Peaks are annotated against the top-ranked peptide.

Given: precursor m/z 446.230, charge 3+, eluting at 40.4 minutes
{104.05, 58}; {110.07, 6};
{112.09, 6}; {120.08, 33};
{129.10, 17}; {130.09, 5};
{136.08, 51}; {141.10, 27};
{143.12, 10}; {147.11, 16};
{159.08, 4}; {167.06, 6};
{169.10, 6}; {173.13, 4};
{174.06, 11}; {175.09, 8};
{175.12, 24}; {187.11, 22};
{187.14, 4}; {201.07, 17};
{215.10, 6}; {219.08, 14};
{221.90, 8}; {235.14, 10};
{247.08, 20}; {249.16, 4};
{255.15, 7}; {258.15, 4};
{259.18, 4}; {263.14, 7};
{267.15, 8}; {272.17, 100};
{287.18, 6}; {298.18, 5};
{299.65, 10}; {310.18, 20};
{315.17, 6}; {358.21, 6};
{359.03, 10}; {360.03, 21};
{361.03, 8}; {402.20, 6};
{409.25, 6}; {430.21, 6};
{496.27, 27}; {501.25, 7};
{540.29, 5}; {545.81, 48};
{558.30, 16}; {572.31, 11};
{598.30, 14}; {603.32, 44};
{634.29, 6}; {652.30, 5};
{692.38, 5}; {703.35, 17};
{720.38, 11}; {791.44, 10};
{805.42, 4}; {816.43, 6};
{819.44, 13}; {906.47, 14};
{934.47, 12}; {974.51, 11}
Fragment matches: {"175.12": "y1", "272.17": "y2", "720.38": "y5", "496.27": "y8++", "545.81": "y9++", "603.32": "y10++", "247.08": "b2", "255.15": "y2-NH3", "540.29": "y4-NH3", "703.35": "y5-NH3", "816.43": "y6-NH3", "974.51": "y8-NH3", "219.08": "a2", "159.08": "GT internal", "187.11": "DV-CO internal", "215.10": "DV internal", "258.15": "VGT internal", "104.05": "imm(M)", "112.09": "imm(R-NH3)", "136.08": "imm(Y)"}
Proposed sequence: MDVGTIYREPR (confident)
PTMs: none; Theoretical neutral mass: 1335.6605 Da; Share of listed intensity explained: 52%; Bonds covered: 6 of 10; Order not shown by the fragments: G4-I6, Y7-E9

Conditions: Sample: Homo sapiens. Digestion was done with trypsin. Spectra were acquired by HCD fragmentation.